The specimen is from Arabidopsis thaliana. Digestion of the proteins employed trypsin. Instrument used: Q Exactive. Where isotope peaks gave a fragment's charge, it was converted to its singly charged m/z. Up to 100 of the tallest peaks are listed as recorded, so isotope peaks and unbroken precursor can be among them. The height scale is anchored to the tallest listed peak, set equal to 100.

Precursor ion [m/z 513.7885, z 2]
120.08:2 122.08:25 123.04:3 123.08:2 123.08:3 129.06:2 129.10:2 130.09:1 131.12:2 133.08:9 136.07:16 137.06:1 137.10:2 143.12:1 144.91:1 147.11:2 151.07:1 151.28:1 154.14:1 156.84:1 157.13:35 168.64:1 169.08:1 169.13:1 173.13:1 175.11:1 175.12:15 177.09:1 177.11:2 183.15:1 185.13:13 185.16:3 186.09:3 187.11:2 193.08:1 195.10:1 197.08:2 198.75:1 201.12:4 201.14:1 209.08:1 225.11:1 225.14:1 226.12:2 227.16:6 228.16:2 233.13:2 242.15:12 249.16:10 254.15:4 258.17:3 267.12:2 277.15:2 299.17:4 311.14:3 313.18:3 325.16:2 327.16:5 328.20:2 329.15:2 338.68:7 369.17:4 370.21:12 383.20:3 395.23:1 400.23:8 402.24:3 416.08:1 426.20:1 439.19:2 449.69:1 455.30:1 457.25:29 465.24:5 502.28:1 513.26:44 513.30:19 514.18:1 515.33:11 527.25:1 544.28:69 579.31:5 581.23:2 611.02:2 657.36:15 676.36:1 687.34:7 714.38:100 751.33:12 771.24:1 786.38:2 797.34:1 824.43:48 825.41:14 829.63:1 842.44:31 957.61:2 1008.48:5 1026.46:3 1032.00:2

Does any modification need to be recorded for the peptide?
The answer is no.

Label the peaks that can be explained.
y1 175.12, y3 400.23, y4 457.25, y5 544.28, y6 657.36, y7 714.38, y8 842.44, b2 185.13, b3 313.18, b4 370.21, y3-NH3 383.20, y5-NH3 527.25, y8-H2O 824.43, y8-NH3 825.41, a2 157.13, int IS-CO 173.13, int QG 186.09, int IS 201.12, int PQ 226.12, int LQ 242.15, int LQG 299.17

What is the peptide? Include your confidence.
ALQGISGPQR
How sure: 99%

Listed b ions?
b2, b3 and b4.

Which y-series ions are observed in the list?
y1, y3, y4, y5, y6, y7 and y8.

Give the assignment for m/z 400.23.
m/z 400.23 is y3: the last 3 residues (PQR), charge 1+.

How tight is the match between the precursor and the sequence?
The calculated m/z is 513.7882, so the error is +0.6 ppm.